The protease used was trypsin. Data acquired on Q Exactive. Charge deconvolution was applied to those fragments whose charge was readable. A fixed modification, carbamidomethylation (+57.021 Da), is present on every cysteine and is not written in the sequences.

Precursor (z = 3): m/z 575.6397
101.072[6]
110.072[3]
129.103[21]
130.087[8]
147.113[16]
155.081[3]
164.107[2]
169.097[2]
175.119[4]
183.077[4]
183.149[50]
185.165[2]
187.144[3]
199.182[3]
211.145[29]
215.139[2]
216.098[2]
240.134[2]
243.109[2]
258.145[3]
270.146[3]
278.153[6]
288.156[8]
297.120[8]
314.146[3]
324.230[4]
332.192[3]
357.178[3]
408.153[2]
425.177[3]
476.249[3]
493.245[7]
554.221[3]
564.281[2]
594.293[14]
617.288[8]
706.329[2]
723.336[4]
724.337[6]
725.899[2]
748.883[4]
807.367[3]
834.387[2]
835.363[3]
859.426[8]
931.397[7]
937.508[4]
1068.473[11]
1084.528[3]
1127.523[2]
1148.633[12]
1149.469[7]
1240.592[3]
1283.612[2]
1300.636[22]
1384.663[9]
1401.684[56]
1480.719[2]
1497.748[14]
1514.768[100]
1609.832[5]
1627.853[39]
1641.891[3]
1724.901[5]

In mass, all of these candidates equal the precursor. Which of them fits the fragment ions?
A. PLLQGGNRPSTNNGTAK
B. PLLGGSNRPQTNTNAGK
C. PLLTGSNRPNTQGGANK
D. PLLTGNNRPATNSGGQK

Answer: D (PLLTGNNRPATNSGGQK). Counting the matched b and y ions gives 6 for A, 6 for B, 8 for C and 10 for D.

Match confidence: 0.99
Marked peaks:
m/z 1514.768: y15
m/z 1401.684: y14
m/z 183.149: a2
m/z 1627.853: y16
m/z 211.145: b2
m/z 1300.636: y13
m/z 129.103: y1-H2O
m/z 147.113: y1
m/z 1497.748: y15-NH3
m/z 1384.663: y14-NH3
m/z 130.087: y1-NH3
m/z 859.426: y9
m/z 101.072: Q immonium
m/z 1609.832: y16-H2O
m/z 1724.901: parent
m/z 324.230: b3
m/z 748.883: y15-H2O 2+
m/z 476.249: y5
m/z 187.144: int(LT-CO)
m/z 270.146: int(PAT)
m/z 332.192: y3
m/z 258.145: y2-NH3
m/z 216.098: int(TN)
m/z 215.139: int(LT)
m/z 243.109: int(GGQ)
m/z 1283.612: y13-NH3
m/z 169.097: int(PA)